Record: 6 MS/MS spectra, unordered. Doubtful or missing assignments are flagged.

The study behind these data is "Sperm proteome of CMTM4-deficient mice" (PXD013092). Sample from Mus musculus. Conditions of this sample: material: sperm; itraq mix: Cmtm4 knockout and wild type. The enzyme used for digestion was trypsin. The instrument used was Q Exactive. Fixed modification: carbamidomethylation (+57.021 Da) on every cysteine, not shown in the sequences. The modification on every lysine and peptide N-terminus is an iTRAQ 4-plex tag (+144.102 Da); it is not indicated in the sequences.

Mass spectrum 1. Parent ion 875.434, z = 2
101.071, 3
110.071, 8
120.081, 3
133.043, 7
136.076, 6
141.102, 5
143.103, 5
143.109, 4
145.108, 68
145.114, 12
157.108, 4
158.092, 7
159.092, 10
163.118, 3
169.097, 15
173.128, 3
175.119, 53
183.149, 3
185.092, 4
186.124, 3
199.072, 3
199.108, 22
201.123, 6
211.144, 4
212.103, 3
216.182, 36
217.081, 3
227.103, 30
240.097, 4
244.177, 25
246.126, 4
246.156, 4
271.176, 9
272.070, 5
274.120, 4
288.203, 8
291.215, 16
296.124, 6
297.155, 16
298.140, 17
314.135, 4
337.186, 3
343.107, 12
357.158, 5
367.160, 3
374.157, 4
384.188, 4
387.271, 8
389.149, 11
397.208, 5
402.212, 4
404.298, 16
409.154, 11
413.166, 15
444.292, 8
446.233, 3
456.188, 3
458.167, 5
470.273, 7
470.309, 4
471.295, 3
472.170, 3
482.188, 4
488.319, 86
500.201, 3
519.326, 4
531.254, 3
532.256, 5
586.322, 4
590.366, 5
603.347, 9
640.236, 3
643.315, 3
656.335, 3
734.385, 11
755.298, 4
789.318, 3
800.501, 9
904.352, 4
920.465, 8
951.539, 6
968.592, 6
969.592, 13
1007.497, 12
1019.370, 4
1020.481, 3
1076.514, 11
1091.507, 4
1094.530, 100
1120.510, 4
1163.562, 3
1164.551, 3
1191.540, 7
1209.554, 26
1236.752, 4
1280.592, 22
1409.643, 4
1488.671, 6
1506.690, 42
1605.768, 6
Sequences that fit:
#1 VPEAN(deam)SSWMDTVIR (99%)
What each peak is: {"y9": 1094.530, "y4": 488.319, "tag ion": 145.108, "y1": 175.119, "y13": 1506.690, "a1": 216.182, "internal PE": 227.103, "y10": 1209.554, "b1": 244.177, "y11": 1280.592, "internal PE-CO": 199.108, "internal PEA": 298.140, "internal PEAN(deam)": 413.166, "y8": 1007.497, "y6": 734.385, "y9-H2O": 1076.514, "immonium W": 159.092, "y2-NH3": 271.176, "y5": 603.347, "y2": 288.203, "y7": 920.465, "y3": 387.271, "b3": 470.273, "y10-H2O": 1191.540, "y1-NH3": 158.092, "y13-H2O": 1488.671, "internal TV": 201.123, "y4-H2O": 470.309, "internal SW-CO": 246.126, "y12": 1409.643, "y5-NH3": 586.322, "internal SW": 274.120, "y1-H2O": 157.108, "internal PEAN(deam)S": 500.201, "y4-NH3": 471.295, "internal DT-H2O": 199.072, "internal TV-CO": 173.128, "internal DT": 217.081, "b5": 656.335}

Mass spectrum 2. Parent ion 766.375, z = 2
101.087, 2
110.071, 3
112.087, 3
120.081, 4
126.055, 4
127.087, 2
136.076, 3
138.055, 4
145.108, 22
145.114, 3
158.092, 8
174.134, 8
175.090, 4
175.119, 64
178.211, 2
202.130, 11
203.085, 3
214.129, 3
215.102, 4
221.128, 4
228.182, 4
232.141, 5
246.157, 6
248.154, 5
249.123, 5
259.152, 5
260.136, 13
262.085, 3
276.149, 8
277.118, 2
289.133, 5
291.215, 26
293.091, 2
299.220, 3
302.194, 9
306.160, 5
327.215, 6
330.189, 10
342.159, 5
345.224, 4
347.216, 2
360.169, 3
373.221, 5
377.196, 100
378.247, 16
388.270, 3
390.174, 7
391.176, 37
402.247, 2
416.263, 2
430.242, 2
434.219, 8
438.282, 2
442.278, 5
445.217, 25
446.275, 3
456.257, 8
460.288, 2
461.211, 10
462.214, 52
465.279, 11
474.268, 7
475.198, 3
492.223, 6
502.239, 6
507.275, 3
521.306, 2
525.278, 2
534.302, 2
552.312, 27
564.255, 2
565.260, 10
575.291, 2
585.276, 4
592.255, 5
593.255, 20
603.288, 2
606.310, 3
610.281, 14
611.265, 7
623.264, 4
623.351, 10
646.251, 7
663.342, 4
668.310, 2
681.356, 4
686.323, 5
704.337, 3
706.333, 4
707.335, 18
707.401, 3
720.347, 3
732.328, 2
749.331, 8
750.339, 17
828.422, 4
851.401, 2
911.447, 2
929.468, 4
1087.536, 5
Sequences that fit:
#1 GQN(deam)GTTFESSSK (99%)
What each peak is: {"y4": 552.312, "y1": 291.215, "b3": 445.217, "tag ion": 145.108, "y2": 378.247, "b1": 202.130, "y3": 465.279, "b2": 330.189, "a2": 302.194, "a1": 174.134, "b4": 502.239, "y9": 1087.536, "b6-H2O": 686.323, "b5-H2O": 585.276, "y5-H2O": 663.342, "y5": 681.356, "y7": 929.468, "immonium F": 120.081, "y6": 828.422, "b6": 704.337, "a5": 575.291, "b7": 851.401, "y4-H2O": 534.302, "b5": 603.288}

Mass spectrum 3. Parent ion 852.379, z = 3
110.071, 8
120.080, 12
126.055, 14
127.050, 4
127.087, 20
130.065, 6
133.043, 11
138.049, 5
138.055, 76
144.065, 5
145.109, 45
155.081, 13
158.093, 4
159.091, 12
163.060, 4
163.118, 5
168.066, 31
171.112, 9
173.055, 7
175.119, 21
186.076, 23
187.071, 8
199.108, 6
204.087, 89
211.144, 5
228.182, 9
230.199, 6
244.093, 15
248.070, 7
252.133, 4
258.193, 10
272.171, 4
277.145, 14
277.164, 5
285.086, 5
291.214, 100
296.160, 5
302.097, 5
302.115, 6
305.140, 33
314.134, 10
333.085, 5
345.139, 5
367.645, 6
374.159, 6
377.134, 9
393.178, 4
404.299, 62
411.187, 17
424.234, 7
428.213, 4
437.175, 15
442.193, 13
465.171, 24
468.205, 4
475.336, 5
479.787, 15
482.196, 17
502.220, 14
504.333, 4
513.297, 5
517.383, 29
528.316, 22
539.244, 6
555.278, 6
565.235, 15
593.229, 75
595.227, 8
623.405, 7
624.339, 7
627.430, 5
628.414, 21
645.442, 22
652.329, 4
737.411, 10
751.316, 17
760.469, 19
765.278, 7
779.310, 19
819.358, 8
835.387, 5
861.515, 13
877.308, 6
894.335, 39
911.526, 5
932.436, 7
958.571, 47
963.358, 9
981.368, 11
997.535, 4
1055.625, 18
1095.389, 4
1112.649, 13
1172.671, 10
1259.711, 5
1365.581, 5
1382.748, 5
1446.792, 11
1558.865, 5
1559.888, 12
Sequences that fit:
#1 CCQWDSCN(deam)GEGPPTDQLLK as its M+1 isotope (90%)
What each peak is: {"y1": 291.214, "b3": 593.229, "y2": 404.299, "y7": 958.571, "tag ion": 145.109, "b5": 894.335, "b1": 305.140, "y3": 517.383, "b2": 465.171, "y8²⁺": 528.316, "y4": 645.442, "y4-NH3": 628.414, "internal GP-CO": 127.087, "b4": 779.310, "y5": 760.469, "y8": 1055.625, "internal PPTD": 411.187, "a4": 751.316, "a3": 565.235, "internal DQ": 244.093, "a2": 437.175, "y7²⁺": 479.787, "a1": 277.145, "y6": 861.515, "internal PTDQ": 442.193, "y9": 1112.649, "internal GP": 155.081, "immonium W": 159.091, "immonium C(cam)": 133.043, "b6": 981.368, "internal PTD": 314.134, "internal PT-CO": 171.112, "b6-H2O": 963.358, "internal GE": 187.071, "internal N(deam)G": 173.055, "internal SC": 248.070, "b5-NH3": 877.308, "internal PT": 199.108, "internal PTDQL": 555.278, "internal WD": 302.115, "internal PPTDQ": 539.244, "internal PPT": 296.160, "internal N(deam)GE": 302.097, "internal TDQ": 345.139, "y4-H2O": 627.430, "internal CN(deam)G": 333.085, "internal PPTDQL": 652.329, "internal GPP": 252.133}

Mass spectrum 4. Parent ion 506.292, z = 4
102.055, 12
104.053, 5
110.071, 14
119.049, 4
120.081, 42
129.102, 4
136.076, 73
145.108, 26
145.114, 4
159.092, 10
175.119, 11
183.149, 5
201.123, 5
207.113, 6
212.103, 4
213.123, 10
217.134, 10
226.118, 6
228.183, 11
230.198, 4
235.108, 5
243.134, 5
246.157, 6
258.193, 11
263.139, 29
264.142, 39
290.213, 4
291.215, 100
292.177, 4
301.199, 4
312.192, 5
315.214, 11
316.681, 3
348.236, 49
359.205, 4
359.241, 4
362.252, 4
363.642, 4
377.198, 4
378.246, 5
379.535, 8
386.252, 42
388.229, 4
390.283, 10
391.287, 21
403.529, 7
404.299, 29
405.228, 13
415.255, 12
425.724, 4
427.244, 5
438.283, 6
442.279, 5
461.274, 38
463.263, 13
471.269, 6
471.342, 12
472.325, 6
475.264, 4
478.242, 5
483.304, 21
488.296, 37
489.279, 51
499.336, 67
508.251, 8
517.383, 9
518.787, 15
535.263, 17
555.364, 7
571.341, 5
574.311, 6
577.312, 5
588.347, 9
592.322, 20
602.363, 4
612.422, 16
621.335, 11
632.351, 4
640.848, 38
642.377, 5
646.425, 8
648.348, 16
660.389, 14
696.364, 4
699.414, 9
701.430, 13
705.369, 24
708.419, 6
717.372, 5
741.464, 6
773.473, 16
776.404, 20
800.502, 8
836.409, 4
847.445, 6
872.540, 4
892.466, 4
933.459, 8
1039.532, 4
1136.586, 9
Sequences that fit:
#1 LQLLEPFDKWDGK as its M+1 isotope (99%)
What each peak is: {"y1": 291.215, "b3": 499.336, "y2": 348.236, "b2": 386.252, "immonium F": 120.081, "y8²⁺": 640.848, "y5²⁺": 461.274, "tag ion": 145.108, "y9²⁺": 705.369, "y7²⁺": 592.322, "b4": 612.422, "y6²⁺": 518.787, "y3": 463.263, "immonium E": 102.055, "a3": 471.342, "b1": 258.193, "immonium W": 159.092, "internal PFDKWD": 933.459, "internal DKW": 574.311, "b5": 741.464, "y9-H2O²⁺": 696.364, "a1": 230.198, "internal PFDK": 632.351}

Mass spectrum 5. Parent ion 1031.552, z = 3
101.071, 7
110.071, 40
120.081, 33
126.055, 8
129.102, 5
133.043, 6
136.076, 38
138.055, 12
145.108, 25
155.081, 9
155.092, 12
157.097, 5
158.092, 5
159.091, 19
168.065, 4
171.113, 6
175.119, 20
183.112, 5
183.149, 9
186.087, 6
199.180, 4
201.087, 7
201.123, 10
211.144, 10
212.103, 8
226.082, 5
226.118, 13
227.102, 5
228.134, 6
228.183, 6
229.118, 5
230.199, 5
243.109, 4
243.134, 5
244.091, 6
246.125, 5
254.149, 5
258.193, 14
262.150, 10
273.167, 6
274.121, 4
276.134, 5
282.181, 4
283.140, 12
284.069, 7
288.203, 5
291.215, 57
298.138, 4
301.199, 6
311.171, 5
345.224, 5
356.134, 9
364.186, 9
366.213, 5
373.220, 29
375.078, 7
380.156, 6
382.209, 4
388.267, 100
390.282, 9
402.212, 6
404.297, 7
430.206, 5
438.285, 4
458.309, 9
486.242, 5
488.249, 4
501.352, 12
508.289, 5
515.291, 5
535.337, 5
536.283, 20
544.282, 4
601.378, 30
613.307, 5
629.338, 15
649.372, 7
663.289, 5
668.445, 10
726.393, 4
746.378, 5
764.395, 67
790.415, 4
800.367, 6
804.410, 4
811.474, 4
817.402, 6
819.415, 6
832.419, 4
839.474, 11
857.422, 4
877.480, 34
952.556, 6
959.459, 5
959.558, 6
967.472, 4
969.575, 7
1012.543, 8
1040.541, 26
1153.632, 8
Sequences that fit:
#1 QLENPLIVQLCDQWDNPALVPNVK as its M+1 isotope (40%)
#2 QLENPLIVQLCDQWDN(deam)PALVPNVK (10%)
#3 QLENPLIVQLCDQ(deam)WDNPALVPNVK (5%)
#4 QLENPLIVQ(deam)LCDQWDNPALVPNVK (5%)
The 1 Da shift has two readings: isotope or deamidation.
What each peak is for the first candidate: {"y1": 291.215, "y4": 601.378, "tag ion": 145.108, "immonium W": 159.091, "b4": 629.338, "b6": 839.474, "y2": 390.282, "immonium Q": 101.071, "immonium C(cam)": 133.043, "b1": 273.167, "b7": 952.556, "b3": 515.291, "b5": 726.393, "a6": 811.474}

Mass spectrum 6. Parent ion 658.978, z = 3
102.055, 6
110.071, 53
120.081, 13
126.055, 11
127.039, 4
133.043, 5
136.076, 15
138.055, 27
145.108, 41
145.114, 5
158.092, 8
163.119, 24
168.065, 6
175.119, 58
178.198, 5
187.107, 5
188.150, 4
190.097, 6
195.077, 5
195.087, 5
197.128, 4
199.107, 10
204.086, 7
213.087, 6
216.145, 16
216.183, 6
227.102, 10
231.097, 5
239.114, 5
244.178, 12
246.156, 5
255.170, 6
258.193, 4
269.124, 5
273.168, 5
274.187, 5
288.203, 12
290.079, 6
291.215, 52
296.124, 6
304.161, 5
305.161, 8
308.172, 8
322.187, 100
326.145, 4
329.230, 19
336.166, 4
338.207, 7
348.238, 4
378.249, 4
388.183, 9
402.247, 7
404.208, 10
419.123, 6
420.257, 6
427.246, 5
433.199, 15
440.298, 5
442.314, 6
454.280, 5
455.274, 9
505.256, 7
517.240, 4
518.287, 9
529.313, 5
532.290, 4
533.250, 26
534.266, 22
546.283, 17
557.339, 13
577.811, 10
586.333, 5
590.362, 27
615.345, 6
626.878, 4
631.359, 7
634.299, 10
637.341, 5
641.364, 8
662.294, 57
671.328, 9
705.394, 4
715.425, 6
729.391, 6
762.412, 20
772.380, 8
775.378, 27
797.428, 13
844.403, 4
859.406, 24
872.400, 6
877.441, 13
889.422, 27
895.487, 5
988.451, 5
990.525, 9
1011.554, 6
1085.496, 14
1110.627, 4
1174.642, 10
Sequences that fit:
#1 VCEELNPESTHPDFR as its M+1 isotope (99%)
What each peak is: {"y2": 322.187, "y1": 175.119, "b4": 662.294, "immonium H": 110.071, "tag ion": 145.108, "b5": 775.378, "b6": 889.422, "b3": 533.250, "y7": 859.406, "y4": 534.266, "y9": 1085.496, "immonium F": 120.081, "b1": 244.178, "internal PE": 227.102, "a4": 634.299, "internal PE-CO": 199.107, "b2": 404.208, "y5": 671.328, "y2-NH3": 305.161, "y6": 772.380, "y1-NH3": 158.092, "a3": 505.256, "internal PD": 213.087, "a1": 216.183, "immonium E": 102.055, "internal CEE": 419.123, "b6-NH3": 872.400, "internal CE": 290.079, "y8": 988.451, "internal TH": 239.114, "immonium C(cam)": 133.043, "y4-NH3": 517.240, "y5²⁺": 336.166, "internal STH": 326.145}